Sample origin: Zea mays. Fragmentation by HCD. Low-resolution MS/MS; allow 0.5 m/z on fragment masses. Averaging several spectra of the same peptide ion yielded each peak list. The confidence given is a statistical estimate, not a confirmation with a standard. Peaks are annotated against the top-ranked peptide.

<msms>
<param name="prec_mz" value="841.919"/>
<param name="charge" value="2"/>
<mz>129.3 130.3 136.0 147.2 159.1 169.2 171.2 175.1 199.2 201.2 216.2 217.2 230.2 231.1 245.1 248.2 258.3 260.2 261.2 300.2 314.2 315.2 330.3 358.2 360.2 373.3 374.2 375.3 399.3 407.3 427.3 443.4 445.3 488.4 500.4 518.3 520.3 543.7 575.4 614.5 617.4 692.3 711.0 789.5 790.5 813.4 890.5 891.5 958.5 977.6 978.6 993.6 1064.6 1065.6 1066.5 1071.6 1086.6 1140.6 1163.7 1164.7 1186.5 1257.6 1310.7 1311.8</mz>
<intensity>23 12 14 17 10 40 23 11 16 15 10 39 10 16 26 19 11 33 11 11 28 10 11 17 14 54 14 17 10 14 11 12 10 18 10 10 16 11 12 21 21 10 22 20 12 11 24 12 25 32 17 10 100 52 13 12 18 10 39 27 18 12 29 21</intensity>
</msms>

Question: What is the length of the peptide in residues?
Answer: 15 residues in total.

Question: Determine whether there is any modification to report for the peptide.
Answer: None.

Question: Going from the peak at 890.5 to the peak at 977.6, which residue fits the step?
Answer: The two peaks differ by 87.1; this matches serine (S), residue mass 87.0.

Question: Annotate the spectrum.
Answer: 147.2 is y1 +K, 260.2 is y2 +L, 488.4 is y4 +DL, 617.4 is y5 +E, 789.5 is y7 +GD, 890.5 is y8 +T, 977.6 is y9 +S, 1064.6 is y10 +S, 1163.7 is y11 +V, 1310.7 is y12 +F, 245.1 is b2 +LM, 520.3 is b4 +QF, 217.2 is a2, 373.3 is b3 or y3, 790.5 is y7 iso1, 891.5 is y8 iso1, 978.6 is y9 iso1, 1065.6 is y10 iso1, 1164.7 is y11 iso1, 1311.8 is y12 iso1

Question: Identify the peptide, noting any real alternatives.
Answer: LMQFVSSTGDEDLLK (0.99)

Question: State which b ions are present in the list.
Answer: b2 and b4.